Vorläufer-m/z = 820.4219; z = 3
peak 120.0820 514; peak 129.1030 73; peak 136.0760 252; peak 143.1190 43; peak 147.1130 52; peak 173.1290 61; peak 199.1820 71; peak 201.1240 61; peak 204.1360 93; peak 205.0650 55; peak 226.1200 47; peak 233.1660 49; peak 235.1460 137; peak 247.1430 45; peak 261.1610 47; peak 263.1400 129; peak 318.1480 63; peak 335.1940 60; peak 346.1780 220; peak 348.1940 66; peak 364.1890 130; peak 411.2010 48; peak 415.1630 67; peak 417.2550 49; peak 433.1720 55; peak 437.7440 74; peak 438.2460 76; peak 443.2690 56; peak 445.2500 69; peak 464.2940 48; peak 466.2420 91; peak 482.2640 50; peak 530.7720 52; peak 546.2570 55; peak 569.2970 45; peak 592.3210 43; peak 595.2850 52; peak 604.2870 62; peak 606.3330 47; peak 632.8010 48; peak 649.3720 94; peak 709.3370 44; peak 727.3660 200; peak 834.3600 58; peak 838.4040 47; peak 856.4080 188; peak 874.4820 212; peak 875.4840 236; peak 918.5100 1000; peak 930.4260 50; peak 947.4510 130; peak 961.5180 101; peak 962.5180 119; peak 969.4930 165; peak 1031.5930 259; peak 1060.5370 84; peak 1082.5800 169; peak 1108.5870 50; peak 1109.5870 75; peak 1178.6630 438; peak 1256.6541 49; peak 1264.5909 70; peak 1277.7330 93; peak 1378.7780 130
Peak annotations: y1 at 147.1130 | y3 at 335.1940 | y4 at 482.2640 | y5 at 569.2970 | y7 at 727.3660 | y7++ at 364.1890 | y8 at 856.4080 | y9 at 969.4930 | y10 at 1082.5800 | b8 at 834.3600 | b9 at 947.4510 | b10 at 1060.5370 | b12 at 1264.5909 | y1-H2O at 129.1030 | y8-H2O at 838.4040 | b9-NH3 at 930.4260 | int(LM[Oxidation]G) at 318.1480 | int(ALLM[Oxidation]) at 445.2500 | imm F at 120.0820 | imm Y at 136.0760
Rank 1: YPNTGTEALLM[Oxidation]GILIEGTSFTSK [0.99]
PTMs: oxidation on M11
Formula: C109H175N25O37S
Calculated monoisotopic mass: 2458.2301 Da
Error: +5.6 ppm
Cleavages seen: 12 of 22

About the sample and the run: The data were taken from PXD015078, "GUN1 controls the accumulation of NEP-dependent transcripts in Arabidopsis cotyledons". The material is from Arabidopsis thaliana. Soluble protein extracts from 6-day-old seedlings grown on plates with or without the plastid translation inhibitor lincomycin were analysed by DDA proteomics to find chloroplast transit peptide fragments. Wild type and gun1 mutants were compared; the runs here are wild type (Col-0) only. The protein sample was treated with trypsin for digestion. Instrument | Q Exactive.